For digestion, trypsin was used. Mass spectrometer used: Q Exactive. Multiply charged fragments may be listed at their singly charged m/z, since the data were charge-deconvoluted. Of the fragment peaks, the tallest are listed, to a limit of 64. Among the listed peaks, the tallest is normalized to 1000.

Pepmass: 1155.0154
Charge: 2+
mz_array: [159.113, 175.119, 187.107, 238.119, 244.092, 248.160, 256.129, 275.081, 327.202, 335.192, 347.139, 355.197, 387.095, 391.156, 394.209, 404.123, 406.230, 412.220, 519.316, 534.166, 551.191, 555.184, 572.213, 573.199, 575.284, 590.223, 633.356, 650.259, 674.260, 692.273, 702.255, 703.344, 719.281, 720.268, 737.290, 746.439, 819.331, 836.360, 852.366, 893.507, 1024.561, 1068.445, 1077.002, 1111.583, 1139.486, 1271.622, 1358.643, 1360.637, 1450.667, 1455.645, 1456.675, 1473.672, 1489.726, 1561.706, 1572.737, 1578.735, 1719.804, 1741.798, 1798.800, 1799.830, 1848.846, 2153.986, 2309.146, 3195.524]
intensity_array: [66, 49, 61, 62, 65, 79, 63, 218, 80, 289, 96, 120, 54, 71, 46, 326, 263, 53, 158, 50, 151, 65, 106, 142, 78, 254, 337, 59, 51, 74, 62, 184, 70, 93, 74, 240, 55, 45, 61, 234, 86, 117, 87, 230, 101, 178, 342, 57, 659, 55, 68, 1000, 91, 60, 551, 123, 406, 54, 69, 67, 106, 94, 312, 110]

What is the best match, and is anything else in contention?
SVC(+57.02)NEFVDSC(+57.02)SMFLNLASTK [secure, 99%]

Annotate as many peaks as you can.
248.160	y2
335.192	y3
406.230	y4
519.316	y5
633.356	y6
746.439	y7
893.507	y8
1111.583	y10
1271.622	y11
1358.643	y12
1473.672	y13
1572.737	y14
1719.804	y15
1848.846	y16
187.107	b2
347.139	b3
590.223	b5
737.290	b6
836.360	b7
572.213	b5-H2O
573.199	b5-NH3
719.281	b6-H2O
720.268	b6-NH3
819.331	b7-NH3
159.113	a2
244.092	internal NE
275.081	internal C(+57.02)N
404.123	internal C(+57.02)NE
551.191	internal C(+57.02)NEF

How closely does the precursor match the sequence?
Referenced to the computed m/z of 1155.0160, the error is -0.5 ppm.